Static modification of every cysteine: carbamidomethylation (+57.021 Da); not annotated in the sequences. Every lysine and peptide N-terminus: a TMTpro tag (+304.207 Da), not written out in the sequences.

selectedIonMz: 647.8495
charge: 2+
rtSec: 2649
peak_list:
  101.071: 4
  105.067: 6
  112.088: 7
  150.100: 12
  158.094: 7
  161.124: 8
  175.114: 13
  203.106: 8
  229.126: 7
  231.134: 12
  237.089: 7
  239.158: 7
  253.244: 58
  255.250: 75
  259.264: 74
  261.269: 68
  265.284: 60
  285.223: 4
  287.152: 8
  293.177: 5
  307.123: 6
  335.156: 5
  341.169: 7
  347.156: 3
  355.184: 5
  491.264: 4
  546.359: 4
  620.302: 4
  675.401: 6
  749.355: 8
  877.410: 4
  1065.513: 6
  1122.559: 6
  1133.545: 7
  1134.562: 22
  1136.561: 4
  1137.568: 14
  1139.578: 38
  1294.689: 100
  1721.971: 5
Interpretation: LQEETSQR [probable, 90%]
Precursor error: -0.4 ppm; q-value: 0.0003; Measured neutral mass: 1293.684 Da
Ion assignments: 101.07 (imm(Q)); 112.09 (imm(R-NH3)); 158.09 (y1-NH3); 491.26 (y4); 546.36 (b2); 620.30 (y5); 675.40 (b3); 749.36 (y6); 877.41 (y7)

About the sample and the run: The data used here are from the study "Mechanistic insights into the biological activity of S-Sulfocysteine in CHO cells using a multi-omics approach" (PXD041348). The specimen is from Cricetulus griseus. Sample conditions: run type: fraction series; strain: CHO-K1 GS; material: cells; extract: tryptic peptides, high pH reversed-phase fraction; fraction: fraction 1. Digestion: trypsin. Spectra from timsTOF Pro.